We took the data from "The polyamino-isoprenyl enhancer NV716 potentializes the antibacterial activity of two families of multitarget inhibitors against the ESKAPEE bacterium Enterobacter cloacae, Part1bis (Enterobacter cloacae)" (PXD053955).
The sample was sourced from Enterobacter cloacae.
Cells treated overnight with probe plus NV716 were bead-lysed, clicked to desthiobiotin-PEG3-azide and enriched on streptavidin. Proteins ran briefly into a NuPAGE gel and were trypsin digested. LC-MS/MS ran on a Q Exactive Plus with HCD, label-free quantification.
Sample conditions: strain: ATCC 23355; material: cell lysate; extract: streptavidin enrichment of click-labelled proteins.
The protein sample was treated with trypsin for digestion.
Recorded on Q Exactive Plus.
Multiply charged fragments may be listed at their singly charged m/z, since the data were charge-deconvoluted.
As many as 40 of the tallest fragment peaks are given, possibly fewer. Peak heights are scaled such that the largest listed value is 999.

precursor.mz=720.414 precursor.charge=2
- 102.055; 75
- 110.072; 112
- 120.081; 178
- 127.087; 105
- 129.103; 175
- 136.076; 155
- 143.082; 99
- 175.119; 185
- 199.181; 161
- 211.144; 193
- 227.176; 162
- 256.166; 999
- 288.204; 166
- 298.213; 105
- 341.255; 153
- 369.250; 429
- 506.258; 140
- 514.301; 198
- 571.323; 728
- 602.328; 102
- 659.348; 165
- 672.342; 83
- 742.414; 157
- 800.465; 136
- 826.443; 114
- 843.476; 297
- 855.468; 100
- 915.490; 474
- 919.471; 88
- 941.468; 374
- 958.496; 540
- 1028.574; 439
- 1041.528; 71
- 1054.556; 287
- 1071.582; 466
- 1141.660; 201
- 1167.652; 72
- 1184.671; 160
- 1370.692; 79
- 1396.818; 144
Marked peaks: 175.12 y_1 +R; 288.20 y_2 +I; 514.30 y_4 +PE; 571.32 y_5 +G; 742.41 y_6 +K[Carbamyl]; 843.48 y_7 +T; 958.50 y_8 +D; 1071.58 y_9 +L; 1184.67 y_10 +L; 143.08 b_2 +AA; 256.17 b_3 +I; 369.25 b_4 +L; 826.44 y_7-NH3; 941.47 y_8-NH3; 1054.56 y_9-NH3; 341.26 a_4; 199.18 internal-IL-CO; 227.18 internal-IL; 298.21 internal-AIL; 102.06 E immonium
Best match: AAILLDTK[Carbamyl]GPEIR, 0.90
Calculated monoisotopic mass: 1438.8144 Da | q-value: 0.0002 | Neutral mass: 1438.813 Da